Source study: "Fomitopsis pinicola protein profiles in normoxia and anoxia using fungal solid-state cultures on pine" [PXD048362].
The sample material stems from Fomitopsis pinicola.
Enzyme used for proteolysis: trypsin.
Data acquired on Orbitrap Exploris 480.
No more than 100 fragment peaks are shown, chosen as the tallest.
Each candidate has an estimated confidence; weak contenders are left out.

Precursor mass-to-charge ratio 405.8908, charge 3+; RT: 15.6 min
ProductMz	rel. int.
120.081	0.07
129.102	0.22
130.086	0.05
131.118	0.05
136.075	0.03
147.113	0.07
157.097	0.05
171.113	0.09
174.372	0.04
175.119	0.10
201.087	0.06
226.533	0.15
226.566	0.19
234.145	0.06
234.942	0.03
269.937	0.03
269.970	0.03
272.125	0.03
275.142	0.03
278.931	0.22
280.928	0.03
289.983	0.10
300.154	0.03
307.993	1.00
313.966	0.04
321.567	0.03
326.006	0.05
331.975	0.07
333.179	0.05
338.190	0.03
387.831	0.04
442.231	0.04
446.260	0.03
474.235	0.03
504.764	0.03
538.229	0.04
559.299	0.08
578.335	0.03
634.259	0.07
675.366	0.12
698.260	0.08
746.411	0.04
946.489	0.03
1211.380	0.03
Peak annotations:
129.102,y1-18
675.366,y6
171.113,b2
147.113,y1
234.145,y2
130.086,y1-17
746.411,y7
946.489,y9
338.190,y6(2+)
Peptide: LGVAEAPTKDSK [0.90]
Modified residues: none
Chemical formula: C52H90N14O19
Intensity explained: 19%
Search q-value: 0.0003
Observed mass: 1214.651 Da
Stretches of unproven order: L1-G2, A4-E5, P7-D10